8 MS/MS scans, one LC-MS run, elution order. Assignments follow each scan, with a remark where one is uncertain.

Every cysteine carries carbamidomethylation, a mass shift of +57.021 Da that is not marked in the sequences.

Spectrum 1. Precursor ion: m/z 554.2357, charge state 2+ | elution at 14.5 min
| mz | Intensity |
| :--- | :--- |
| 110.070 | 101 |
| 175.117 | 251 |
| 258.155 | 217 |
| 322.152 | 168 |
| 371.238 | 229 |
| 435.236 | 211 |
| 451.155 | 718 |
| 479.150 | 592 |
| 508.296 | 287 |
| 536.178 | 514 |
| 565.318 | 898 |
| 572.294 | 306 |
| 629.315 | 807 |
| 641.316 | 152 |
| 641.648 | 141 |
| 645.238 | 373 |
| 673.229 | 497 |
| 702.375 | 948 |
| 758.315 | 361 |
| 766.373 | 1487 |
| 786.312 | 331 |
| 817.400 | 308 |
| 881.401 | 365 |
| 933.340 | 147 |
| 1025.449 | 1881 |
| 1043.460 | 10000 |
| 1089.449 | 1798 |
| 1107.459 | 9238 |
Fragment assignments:
immonium H	110.07
y1+	175.12
y2-CH4SO+	258.16
y2+	322.15
y3-CH4SO+	371.24
y3+	435.24
a4+	451.16
b4+	479.15
y4-CH4SO+	508.30
y5-CH4SO+	565.32
y4+	572.29
y5+	629.32
a6+	645.24
b6+	673.23
y6-CH4SO+	702.38
a7+	758.32
y6+	766.37
b7+	786.31
y7-CH4SO+	817.40
y7+	881.40
b8+	933.34
prec+	1107.46
Rank 1: [Gln->pyro-Glu]-QDDHGHIM[Oxidation]R - confident
Monoisotopic mass: 1106.4563 Da
Mass error: +0.5 ppm
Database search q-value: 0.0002
Order taken from the database: Q1-D2

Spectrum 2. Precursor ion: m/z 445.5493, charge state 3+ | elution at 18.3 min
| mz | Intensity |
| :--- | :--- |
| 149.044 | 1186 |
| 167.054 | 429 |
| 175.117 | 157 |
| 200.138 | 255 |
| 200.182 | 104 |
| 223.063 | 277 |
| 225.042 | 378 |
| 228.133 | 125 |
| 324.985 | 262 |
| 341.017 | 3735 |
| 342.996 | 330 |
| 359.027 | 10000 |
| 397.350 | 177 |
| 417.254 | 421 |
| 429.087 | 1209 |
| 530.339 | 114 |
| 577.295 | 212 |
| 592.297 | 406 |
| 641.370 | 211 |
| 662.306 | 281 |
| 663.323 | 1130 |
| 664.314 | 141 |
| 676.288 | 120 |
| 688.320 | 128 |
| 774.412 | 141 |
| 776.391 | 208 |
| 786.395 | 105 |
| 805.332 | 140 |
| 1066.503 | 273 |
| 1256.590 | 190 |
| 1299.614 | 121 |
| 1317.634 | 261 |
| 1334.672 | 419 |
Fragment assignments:
y1+	175.12
y5+	577.30
y6-H2O+	688.32
Rank 1: QHTYVETDSVR - tentative

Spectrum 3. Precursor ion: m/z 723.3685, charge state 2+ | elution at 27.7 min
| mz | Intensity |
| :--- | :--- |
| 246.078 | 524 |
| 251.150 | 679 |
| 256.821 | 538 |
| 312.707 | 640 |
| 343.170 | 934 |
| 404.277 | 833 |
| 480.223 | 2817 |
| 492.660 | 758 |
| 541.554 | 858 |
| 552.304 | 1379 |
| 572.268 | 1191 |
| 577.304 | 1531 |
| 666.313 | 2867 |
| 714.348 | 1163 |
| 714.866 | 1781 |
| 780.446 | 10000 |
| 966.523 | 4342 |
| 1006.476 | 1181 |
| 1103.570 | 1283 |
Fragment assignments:
int IH	251.15
b4+	480.22
b10++	572.27
prec-NH3++	714.87
y8+	780.45
y9+	966.52
b9+	1006.48
y10+	1103.57
Rank 1: NDIHWPATAHVGK - fairly confident
Monoisotopic mass: 1444.7211 Da
Mass error: +0.9 ppm
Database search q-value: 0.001
Order taken from the database: N1-I3, P6-A9, V11-K13

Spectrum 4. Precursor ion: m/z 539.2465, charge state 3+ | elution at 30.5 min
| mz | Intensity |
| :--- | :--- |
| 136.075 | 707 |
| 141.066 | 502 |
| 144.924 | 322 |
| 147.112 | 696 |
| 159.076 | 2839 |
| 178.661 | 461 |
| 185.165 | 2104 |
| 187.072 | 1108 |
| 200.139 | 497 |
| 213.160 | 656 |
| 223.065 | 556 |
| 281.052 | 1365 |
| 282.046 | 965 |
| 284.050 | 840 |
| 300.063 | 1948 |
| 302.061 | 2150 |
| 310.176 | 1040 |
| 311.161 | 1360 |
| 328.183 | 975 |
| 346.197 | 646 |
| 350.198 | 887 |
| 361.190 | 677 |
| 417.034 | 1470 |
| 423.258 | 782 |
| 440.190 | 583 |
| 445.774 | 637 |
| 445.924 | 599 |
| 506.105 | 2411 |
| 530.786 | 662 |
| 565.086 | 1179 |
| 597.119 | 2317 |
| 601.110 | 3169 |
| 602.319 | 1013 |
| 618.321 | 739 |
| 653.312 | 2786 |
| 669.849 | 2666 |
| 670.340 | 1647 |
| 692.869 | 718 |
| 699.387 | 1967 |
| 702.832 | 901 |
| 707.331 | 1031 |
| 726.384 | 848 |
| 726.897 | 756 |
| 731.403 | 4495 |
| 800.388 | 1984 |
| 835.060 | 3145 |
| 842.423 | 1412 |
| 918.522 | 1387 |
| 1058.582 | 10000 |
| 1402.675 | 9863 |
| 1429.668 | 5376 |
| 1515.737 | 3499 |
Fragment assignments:
immonium Y	136.08
y1+	147.11
a2+	159.08
b2+	187.07
y2+	310.18
y3+	423.26
y5+	653.31
y6+	800.39
y12+	1429.67
Rank 1: DAGKDQSNFDDIYK - fairly confident
Monoisotopic mass: 1614.7162 Da
Mass error: +0.9 ppm
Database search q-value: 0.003
Order taken from the database: D1-A2, G3-N8

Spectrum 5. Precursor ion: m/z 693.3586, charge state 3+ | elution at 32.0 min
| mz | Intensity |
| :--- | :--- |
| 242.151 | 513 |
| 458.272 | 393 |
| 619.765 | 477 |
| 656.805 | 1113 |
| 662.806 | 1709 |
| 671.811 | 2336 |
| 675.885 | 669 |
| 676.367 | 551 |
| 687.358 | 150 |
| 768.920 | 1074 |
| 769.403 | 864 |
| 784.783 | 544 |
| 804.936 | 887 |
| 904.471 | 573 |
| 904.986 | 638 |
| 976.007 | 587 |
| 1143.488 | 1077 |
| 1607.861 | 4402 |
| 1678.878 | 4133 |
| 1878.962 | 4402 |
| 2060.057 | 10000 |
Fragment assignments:
y11++	675.89
prec-H2O+++	687.36
y13++	768.92
y16++	904.47
y14+	1607.86
y15+	1678.88
y17+	1878.96
Rank 1: QAAEAAADNVEQRPLPLER - fairly confident
Monoisotopic mass: 2077.0552 Da
Mass error: -0.6 ppm
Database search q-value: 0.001
Order taken from the database: Q1-A2, A7-D8, N9-R19

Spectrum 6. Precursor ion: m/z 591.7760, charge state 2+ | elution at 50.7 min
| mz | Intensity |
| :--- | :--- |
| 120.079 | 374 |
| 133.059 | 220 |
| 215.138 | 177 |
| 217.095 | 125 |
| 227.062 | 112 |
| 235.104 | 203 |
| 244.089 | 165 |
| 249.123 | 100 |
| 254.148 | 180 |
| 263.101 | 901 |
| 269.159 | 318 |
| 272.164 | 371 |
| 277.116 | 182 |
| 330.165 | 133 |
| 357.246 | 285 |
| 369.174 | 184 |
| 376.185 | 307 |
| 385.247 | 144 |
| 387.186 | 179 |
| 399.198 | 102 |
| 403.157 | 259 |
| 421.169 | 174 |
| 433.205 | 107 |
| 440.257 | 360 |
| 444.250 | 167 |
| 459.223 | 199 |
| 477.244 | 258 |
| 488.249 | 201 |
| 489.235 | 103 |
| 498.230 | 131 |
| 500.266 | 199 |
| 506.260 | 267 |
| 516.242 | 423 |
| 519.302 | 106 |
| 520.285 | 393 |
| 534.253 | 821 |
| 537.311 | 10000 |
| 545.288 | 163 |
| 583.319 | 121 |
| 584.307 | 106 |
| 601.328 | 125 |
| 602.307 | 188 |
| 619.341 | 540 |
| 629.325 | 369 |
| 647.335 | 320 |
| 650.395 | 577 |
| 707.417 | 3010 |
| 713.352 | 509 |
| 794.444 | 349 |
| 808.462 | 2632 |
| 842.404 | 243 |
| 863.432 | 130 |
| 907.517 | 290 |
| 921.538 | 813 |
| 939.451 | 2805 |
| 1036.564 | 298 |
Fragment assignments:
immonium F	120.08
b2-NH3+	227.06
b2+	244.09
y8++	534.25
y5+	713.35
y7+	939.45
Rank 1: DQPEYDIFR - confident
Monoisotopic mass: 1181.5353 Da
Mass error: +1.8 ppm
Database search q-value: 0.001
Order taken from the database: P3-E4, Y5-R9

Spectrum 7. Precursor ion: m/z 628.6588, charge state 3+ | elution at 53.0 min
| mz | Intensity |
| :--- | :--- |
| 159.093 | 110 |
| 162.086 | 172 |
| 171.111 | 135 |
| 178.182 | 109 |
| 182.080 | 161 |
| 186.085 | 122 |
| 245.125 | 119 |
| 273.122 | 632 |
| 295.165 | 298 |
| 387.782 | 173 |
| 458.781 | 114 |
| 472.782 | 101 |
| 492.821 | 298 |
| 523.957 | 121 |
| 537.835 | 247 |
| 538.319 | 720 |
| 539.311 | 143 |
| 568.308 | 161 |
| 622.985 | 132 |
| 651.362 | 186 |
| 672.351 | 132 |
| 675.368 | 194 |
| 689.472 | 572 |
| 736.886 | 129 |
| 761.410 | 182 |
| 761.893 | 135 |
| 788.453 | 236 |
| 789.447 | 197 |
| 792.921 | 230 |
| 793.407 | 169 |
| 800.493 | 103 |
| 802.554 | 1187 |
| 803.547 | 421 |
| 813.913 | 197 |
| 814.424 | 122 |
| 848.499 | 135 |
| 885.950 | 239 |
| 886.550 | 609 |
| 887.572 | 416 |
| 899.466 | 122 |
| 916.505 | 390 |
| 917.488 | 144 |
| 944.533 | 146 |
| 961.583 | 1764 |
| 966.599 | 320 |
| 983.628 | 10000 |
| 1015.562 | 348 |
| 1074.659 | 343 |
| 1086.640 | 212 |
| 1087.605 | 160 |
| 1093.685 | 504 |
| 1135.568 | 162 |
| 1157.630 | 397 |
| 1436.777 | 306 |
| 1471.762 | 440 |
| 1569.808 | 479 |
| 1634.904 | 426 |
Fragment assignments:
b2+	171.11
prec-NH3+++	622.99
y12++	672.35
y5+	675.37
y13++	736.89
y6+	788.45
y15++	813.91
y17++	885.95
y7-NH3+	899.47
y7+	916.51
y8+	1015.56
y10+	1157.63
y14+	1569.81
Rank 1: LGSGPEDAAAVQIHPFFK - fairly confident
Monoisotopic mass: 1882.9577 Da
Mass error: -1.7 ppm
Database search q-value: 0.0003
Order taken from the database: D7-A8, H14-K18

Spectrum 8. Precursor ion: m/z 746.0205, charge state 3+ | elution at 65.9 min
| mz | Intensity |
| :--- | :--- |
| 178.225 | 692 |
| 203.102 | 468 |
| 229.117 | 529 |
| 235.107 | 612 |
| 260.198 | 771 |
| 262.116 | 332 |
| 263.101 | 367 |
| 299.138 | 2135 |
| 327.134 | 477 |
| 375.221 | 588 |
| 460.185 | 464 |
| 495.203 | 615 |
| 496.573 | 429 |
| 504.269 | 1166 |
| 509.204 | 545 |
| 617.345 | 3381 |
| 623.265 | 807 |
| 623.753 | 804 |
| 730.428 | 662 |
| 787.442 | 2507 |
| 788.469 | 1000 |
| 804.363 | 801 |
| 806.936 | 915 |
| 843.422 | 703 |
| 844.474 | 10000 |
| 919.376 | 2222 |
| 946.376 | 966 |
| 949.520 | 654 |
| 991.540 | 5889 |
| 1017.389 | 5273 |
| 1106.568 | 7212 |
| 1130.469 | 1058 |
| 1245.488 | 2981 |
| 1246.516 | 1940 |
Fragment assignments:
int LD	229.12
int DF-CO	235.11
y2+	260.20
int FGG	262.12
int DF	263.10
a2+	299.14
b2+	327.13
y3+	375.22
int CALD	460.19
y4+	504.27
b8++	509.20
y5+	617.35
b10++	623.27
y6+	730.43
y7+	787.44
y8+	844.47
b7+	946.38
y9+	991.54
b8+	1017.39
y10+	1106.57
b9+	1130.47
b10+	1245.49
Rank 1: YYDKDTCALDFGGLIEDLK - confident
Monoisotopic mass: 2235.0406 Da
Mass error: -0.4 ppm
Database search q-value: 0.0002
Order taken from the database: D3-C7, L18-K19

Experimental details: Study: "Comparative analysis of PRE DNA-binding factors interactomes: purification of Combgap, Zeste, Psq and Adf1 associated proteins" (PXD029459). The specimen is from Drosophila melanogaster. Sample details: strain: S2 cells; material: nuclear extract; extract: immunoprecipitation eluate. The proteins underwent trypsin digestion. Source instrument: Orbitrap Fusion Lumos.